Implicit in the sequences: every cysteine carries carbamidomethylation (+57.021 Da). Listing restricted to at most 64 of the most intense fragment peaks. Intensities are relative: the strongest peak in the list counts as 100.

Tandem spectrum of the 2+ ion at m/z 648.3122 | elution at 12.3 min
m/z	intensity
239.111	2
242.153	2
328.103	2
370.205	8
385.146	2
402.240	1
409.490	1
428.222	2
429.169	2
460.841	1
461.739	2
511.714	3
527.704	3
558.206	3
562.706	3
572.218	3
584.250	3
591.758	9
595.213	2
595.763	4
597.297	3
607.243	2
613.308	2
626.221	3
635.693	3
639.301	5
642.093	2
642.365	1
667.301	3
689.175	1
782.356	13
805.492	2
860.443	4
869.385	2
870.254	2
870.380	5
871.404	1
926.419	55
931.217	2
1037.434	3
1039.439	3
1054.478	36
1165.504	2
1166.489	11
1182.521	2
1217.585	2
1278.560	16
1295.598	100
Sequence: IQQGSYGCLNR
Estimated probability: 99%
Next best: -
Theoretical neutral mass: 1294.6088 Da
Precursor mass error: +0.8 ppm
Matched intensity: 69%
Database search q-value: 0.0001
Assignments: 242.153 b2, 370.205 b3, 402.240 y3, 591.758 y10++, 639.301 precursor-H2O++, 782.356 y6, 869.385 y7, 926.419 y8, 1037.434 y9-NH3, 1054.478 y9, 1165.504 y10-NH3, 1182.521 y10, 1295.598 precursor

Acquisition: This sample is of Periconia digitata origin. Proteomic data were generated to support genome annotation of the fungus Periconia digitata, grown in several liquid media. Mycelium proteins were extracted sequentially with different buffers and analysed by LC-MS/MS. Conditions of this sample: strain: Y3 (CNCM I-4278); material: mycelium. The sample was digested using trypsin. Spectra were acquired on timsTOF Pro.